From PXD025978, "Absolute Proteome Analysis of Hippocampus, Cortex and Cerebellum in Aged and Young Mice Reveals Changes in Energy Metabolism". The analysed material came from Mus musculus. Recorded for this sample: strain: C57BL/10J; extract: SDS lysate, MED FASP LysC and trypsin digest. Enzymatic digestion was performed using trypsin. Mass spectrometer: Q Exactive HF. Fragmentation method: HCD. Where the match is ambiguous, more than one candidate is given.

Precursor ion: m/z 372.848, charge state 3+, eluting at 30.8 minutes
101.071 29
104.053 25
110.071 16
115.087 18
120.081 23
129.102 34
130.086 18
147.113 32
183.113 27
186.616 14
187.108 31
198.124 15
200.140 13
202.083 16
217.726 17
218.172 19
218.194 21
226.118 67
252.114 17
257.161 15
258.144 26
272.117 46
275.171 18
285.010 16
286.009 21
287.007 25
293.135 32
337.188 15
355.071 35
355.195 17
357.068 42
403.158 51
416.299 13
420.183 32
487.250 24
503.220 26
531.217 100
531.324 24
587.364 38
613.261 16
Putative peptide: NLTDWDPQK [99%]
Modifications: none
Calculated monoisotopic mass: 1115.5247 Da
Cleavages seen: 4 of 8
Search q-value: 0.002
Protein match: Tyrosine-protein kinase receptor TYRO3 (Tyro3, P55144)
Location: 370-378
Organism: Mus musculus
Residues the ladder does not order: N1-W5
Interpreted peaks: 101.071: imm(Q), 129.102: y1-H2O, 130.086: y1-NH3, 147.113: y1, 186.616: y3++, 200.140: a2, 257.161: y2-H2O, 258.144: y2-NH3, 275.171: y2, 355.195: y3-NH3, 487.250: y4, 613.261: b5-NH3